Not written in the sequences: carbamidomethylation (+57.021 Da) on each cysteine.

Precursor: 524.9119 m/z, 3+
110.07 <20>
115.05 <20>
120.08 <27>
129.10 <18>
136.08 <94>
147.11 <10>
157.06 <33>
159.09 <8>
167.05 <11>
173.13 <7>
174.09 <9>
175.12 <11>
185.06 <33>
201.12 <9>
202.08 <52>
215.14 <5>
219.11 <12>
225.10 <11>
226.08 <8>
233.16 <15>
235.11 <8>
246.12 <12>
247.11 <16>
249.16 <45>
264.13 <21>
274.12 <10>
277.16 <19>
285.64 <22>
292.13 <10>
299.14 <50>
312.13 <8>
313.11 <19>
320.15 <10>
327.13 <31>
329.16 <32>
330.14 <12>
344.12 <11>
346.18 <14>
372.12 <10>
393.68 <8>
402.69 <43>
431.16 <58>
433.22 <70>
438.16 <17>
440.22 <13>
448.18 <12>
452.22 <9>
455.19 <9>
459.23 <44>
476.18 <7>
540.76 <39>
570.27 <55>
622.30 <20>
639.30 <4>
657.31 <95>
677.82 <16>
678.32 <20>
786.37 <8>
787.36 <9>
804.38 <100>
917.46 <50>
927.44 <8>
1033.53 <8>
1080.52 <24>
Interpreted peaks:
imm H: 110.07
imm F: 120.08
imm Y: 136.08
a2: 174.09
y1: 175.12
b2-NH3: 185.06
b2: 202.08
int SH: 225.10
int FS: 235.11
int YL-CO: 249.16
int QY-CO: 264.13
int YL: 277.16
y5++: 285.64
int QY: 292.13
int YY-CO: 299.14
b3-H2O: 312.13
b3-NH3: 313.11
y6-H2O++: 320.15
int YY: 327.13
y6++: 329.16
b3: 330.14
y3: 346.18
y7-H2O++: 393.68
y7++: 402.69
y4: 433.22
int YYL: 440.22
int QYY: 455.19
y8++: 459.23
b4-NH3: 476.18
y9++: 540.76
y5: 570.27
y10++: 622.30
y6-H2O: 639.30
y6: 657.31
y11-NH3++: 677.82
y11-NH3++ isotope: 678.32
y7-H2O: 786.37
y7: 804.38
y8: 917.46
y9: 1080.52
Suggested sequence: SNQYYLFSHSNGR 99%
Modifications: none | Theoretical neutral mass: 1571.7117 Da | Precursor error: +1.4 ppm | Backbone bonds with an ion: 10 of 12 | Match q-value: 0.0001 | Neutral mass: 1571.714 Da | Order not shown by the fragments: S1-N2, N11-G12

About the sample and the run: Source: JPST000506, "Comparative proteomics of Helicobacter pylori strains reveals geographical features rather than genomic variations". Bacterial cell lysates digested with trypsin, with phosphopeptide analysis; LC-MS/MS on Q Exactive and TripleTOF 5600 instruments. Conditions of this sample: organism: Helicobacter pylori. Digested with trypsin.